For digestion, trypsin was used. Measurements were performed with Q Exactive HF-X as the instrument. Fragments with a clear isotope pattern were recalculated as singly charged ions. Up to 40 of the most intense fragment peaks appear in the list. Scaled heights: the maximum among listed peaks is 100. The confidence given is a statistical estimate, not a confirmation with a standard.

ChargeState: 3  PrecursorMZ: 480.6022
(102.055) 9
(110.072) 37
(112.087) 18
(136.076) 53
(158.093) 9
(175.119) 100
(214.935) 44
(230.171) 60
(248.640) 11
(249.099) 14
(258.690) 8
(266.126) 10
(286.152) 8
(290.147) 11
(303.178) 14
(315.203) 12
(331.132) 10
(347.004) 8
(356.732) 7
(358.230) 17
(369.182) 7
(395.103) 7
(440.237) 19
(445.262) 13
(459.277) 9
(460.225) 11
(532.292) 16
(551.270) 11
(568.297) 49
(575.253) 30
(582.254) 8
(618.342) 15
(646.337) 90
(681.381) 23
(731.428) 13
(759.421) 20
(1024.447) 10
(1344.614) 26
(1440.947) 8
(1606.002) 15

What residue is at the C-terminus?
Arginine, written R.

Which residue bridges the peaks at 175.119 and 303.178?
The two peaks differ by 128.059; this matches glutamine (Q), residue mass 128.059.

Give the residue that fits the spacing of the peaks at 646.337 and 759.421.
The residue matching the gap of 113.084 is leucine or isoleucine (L/I), residue mass 113.084.

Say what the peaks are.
{"Imm-H": 110.072, "Imm-R-17": 112.087, "y1-17": 158.093, "y1": 175.119, "cleaved tag": 230.171, "internal QH": 266.126, "y2-17": 286.152, "y2": 303.178, "b1": 358.230, "y3": 440.237, "b2": 445.262, "b3": 532.292, "y4-17": 551.270, "y4": 568.297, "a4": 618.342, "b4": 646.337, "y5": 681.381, "a5": 731.428, "b5": 759.421}

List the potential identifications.
(+229.16)-QSSNLIQHQR
Confidence in the match: 0.85
Also possible: (+229.16)-QSSNLLQHQR (confidence 0.15)
The sequence fits with Ile and with Leu.

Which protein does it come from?
Zinc finger protein 34 (ZNF34, Q8IZ26), residues 402 to 411; the same sequence is also encoded elsewhere (other genes: 2).

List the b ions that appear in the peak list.
b1, b2, b3, b4 and b5.

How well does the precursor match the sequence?
The error is +0.3 ppm relative to the theoretical m/z of 480.6021.

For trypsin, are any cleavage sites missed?
Count: 0.